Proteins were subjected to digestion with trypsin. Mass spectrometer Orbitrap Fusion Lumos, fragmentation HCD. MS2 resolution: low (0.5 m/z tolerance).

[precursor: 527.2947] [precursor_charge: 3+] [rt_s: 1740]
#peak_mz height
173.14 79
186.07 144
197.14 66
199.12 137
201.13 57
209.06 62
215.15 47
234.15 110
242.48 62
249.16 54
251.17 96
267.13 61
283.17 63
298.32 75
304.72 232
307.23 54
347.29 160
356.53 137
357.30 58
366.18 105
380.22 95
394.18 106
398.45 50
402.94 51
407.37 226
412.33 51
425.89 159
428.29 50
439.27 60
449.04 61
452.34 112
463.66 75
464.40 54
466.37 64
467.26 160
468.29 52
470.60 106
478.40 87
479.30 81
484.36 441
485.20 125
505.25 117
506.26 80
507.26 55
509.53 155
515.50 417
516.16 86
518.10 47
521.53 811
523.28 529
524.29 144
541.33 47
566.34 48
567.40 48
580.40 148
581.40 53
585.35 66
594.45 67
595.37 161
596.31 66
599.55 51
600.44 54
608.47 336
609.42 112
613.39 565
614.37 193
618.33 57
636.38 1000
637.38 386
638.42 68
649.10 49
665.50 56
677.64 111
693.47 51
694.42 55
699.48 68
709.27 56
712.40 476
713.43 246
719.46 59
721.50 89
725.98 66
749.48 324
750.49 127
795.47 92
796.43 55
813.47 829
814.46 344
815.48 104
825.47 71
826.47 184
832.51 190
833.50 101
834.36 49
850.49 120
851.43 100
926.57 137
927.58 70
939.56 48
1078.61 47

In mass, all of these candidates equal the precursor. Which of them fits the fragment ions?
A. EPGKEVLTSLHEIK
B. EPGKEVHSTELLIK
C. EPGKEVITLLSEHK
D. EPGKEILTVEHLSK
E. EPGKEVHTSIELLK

Option: D; peptide: EPGKEILTVEHLSK. Count the b and y ions that match: 7 for A, 6 for B, 9 for C, 17 for D and 9 for E.

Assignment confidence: 99%
Peak annotations:
199.12  a2
234.15  y2
307.23  y5²⁺
347.29  y3
394.18  b4-H2O
407.37  y7²⁺
412.33  b4
425.89  b8-H2O²⁺
466.37  y4-H2O
467.26  y4-NH3
468.29  y4-NH3+i
484.36  y4
485.20  y4+i
521.53  precursor-H2O³⁺
523.28  b5-H2O
541.33  b5
595.37  y5-H2O
608.47  b11-H2O²⁺
613.39  y5
614.37  y5+i
636.38  b6-H2O
637.38  b6-H2O+i
649.10  y11²⁺
677.64  y12²⁺
694.42  y6-H2O
712.40  y6
713.43  y6+i
725.98  y13²⁺
749.48  b7-H2O
750.49  b7-H2O+i
795.47  y7-H2O
813.47  y7
814.46  y7+i
850.49  b8-H2O
926.57  y8
927.58  y8+i
1078.61  b10-H2O